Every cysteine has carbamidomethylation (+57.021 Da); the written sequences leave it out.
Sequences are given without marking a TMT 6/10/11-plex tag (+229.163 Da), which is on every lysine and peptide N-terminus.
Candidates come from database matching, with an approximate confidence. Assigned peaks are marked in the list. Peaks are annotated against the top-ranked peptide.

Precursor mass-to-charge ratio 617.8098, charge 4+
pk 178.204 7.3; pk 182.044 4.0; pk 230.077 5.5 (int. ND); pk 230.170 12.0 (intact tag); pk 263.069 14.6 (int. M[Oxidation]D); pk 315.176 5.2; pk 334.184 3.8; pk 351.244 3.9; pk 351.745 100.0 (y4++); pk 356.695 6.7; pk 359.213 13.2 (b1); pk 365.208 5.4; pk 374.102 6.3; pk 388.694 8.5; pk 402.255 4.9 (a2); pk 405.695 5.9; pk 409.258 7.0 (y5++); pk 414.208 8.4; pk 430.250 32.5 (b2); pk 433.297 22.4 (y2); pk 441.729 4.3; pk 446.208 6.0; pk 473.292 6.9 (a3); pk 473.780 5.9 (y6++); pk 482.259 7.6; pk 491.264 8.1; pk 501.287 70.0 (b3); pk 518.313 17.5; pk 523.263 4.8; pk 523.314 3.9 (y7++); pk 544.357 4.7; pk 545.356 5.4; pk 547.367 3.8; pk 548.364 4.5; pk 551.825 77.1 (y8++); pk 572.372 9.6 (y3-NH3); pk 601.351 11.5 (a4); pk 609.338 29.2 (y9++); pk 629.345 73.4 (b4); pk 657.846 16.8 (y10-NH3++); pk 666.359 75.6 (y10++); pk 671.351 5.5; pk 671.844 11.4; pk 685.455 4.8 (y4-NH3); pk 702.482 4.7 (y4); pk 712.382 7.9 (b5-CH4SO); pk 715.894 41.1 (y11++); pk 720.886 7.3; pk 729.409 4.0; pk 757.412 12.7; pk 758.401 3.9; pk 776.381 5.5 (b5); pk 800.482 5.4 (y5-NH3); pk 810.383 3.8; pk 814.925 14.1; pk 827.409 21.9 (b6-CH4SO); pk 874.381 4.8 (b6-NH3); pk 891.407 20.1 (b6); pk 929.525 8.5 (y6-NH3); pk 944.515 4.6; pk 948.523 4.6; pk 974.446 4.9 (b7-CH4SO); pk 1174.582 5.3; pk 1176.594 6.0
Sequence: EAAQM[Oxidation]DM[Oxidation]VNDGVEDLRGK (0.99)
Modified residues: oxidation on M5 and oxidation on M7
Monoisotopic mass: 2467.2089 Da
Protein: Glutathione S-transferase P 1 (Gstp1, P19157)

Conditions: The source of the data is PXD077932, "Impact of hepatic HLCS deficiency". Species of origin: Mus musculus. Digestion: trypsin. Instrument used: Orbitrap Fusion Lumos. Fragmentation used: HCD.